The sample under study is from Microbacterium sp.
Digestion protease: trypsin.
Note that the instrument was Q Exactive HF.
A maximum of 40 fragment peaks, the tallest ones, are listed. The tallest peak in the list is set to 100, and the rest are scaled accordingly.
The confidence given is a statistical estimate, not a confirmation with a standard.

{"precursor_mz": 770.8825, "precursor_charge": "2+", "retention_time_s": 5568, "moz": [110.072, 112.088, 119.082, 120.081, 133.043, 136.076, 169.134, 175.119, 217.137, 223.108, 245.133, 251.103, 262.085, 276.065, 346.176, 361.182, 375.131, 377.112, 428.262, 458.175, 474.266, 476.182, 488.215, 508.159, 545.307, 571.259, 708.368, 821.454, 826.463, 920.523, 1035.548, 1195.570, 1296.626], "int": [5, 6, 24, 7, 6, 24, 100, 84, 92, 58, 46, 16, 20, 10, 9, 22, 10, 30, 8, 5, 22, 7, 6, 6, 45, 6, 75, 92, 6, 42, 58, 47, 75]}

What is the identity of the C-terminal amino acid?
Arginine, R.

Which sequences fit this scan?
LMTC[+57.0215]DVLYALADR, secure

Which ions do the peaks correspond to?
a2 217.14; y7 821.45; y1 175.12; y11 1296.63; y6 708.37; y9 1035.55; y10 1195.57; b2 245.13; y5 545.31; y8 920.52; internal-TC[+57.0215]D 377.11; immonium Y 136.08; y4 474.27; y3 361.18; internal-TC[+57.0215] 262.09; internal-C[+57.0215]D 276.07; internal-C[+57.0215]DV 375.13; b3 346.18; internal-TC[+57.0215]DV 476.18; immonium C(cam) 133.04; immonium R-NH3 112.09; internal-C[+57.0215]DVL 488.22